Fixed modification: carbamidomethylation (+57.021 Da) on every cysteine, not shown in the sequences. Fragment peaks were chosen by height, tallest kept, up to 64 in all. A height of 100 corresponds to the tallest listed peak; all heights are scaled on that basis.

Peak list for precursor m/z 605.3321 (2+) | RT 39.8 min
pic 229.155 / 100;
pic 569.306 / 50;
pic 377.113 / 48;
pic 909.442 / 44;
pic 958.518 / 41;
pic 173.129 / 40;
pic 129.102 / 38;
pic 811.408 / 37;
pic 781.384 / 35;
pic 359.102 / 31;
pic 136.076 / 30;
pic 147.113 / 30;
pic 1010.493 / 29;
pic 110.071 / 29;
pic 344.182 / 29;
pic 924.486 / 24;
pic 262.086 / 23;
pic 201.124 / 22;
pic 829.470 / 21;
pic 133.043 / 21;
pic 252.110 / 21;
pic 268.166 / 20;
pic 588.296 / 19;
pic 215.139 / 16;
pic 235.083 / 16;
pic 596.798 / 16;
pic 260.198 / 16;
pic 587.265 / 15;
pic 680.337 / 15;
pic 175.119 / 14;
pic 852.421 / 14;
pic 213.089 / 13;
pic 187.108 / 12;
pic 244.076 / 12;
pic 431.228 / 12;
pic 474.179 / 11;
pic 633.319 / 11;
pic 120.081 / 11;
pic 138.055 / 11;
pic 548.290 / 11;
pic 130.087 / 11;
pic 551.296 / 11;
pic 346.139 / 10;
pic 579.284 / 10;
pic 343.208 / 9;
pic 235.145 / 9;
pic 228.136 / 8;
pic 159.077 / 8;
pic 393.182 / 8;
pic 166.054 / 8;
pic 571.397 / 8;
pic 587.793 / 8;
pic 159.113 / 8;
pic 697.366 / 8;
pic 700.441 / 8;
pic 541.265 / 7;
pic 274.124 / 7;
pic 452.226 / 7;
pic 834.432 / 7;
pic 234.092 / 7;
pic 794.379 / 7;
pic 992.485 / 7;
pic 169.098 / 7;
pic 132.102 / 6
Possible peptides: {"VSVINQPEAPR": "confident, 99%"}
Modifications: none
Molecular formula: C52H88N16O17
Monoisotopic mass: 1208.6513 Da
Precursor mass error: -1.4 ppm
Explained intensity: 18%
Backbone bonds with an ion: 7 of 10
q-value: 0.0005
Species: Danio rerio
Measured neutral mass: 1208.650 Da
Cleavage: one end was not made by the enzyme
Fragment ions: 569.306: y5; 811.408: y7; 924.486: y8; 268.166: b3-H2O; 680.337: y6-NH3; 175.119: y1; 187.108: b2; 551.296: y5-H2O; 343.208: y3; 159.113: a2; 697.366: y6; 794.379: y7-NH3; 169.098: b2-H2O

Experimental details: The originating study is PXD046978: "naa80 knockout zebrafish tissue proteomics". The sample originates from Danio rerio. The sample: material: gut; genotype: wild type. Proteins were digested with trypsin. Peptides were fragmented with HCD and the spectra were recorded on Orbitrap Exploris 480.